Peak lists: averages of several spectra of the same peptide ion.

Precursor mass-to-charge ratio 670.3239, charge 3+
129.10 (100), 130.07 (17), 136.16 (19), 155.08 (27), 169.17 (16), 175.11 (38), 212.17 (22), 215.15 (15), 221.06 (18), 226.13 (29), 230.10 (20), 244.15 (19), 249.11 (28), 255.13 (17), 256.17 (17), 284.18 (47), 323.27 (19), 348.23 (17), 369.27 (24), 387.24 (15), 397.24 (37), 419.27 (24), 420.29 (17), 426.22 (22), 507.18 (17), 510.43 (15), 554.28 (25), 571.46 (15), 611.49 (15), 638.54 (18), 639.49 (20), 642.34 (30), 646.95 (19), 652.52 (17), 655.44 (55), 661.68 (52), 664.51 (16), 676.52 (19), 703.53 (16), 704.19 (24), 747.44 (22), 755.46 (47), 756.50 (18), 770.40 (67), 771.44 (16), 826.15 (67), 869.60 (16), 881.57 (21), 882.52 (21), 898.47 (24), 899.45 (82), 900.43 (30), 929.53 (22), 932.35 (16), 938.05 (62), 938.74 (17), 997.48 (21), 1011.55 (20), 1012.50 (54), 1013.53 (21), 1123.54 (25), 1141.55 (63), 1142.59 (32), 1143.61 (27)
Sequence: DDKPADLIELEDTQNHR
How sure: 99%
Other possibilities: none
Elemental formula: C83H133N25O33 | Bond coverage: 11 of 16 | Residues whose order the peaks leave open: D1-K3, P4-D6, N15-H16
Labelled peaks:
  175.11 y1
  426.22 y3
  554.28 y4
  571.46 y9^2+
  611.49 b11-H2O^2+
  642.34 b6
  655.44 y5
  664.51 precursor-H2O^3+
  755.46 b7
  756.50 b7 isotope
  770.40 y6
  771.44 y6 isotope
  826.15 y14^2+
  899.45 y7
  900.43 y7 isotope
  997.48 b9
  1012.50 y8
  1013.53 y8 isotope
  1123.54 y9-H2O
  1141.55 y9
  1142.59 y9 isotope

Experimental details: The sample was prepared from Zea mays. Spectra were acquired by HCD fragmentation. The fragment scans are low resolution (about ±0.5 m/z).